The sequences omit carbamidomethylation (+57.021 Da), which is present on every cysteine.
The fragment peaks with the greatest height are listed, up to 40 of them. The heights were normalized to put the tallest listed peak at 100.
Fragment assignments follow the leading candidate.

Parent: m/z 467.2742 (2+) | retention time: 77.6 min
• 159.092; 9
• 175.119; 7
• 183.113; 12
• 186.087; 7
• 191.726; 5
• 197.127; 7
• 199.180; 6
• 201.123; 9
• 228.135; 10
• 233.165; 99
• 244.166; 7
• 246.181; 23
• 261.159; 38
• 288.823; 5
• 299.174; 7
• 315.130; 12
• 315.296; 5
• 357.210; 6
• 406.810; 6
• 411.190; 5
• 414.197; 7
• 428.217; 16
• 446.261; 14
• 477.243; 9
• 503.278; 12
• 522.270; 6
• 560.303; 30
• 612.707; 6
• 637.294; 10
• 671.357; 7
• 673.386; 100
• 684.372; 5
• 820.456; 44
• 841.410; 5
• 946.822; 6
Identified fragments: 186.087: int(NA) | 228.135: int(LN) | 233.165: a2 | 246.181: y2 | 261.159: b2 | 315.130: int(NAE) | 357.210: y3-H2O | 414.197: int(NAEV) | 428.217: int(LNAE) | 446.261: y4 | 560.303: y5 | 673.386: y6 | 820.456: y7
Suggested sequence: LFLNAEVK
Conf.: confident
Modified residues: none | Monoisotopic mass: 932.5331 Da | Precursor mass error: +0.8 ppm | Explained intensity: 72% | Bond coverage: 5 of 7 | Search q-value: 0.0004 | Source protein: Methyltransferase regulatory domain-containing protein (aq_1085, O67177) | Taxon: Aquifex aeolicus

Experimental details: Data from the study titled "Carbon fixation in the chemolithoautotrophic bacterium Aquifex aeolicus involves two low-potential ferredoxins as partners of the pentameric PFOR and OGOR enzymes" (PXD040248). This one is from Aquifex aeolicus. Shotgun proteomic profiling of the chemolithoautotrophic hyperthermophile Aquifex aeolicus grown on hydrogen, thiosulfate and CO2, to check which carbon fixation enzymes (reverse TCA cycle, putative Wood-Ljungdahl-like pathway) are produced. These two runs are duplicate total-protein extracts prepared with the S-Trap method; there is no experimental contrast. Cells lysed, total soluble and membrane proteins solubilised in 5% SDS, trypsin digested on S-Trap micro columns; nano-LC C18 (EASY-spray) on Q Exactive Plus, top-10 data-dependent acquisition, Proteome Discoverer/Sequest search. Experimental condition: strain: VF5; material: cells; medium: SME mineral medium with H2/CO2 and thiosulfate; time: late exponential phase; extract: soluble fraction. Enzyme used for proteolysis: trypsin. The technique used to fragment the peptides was HCD.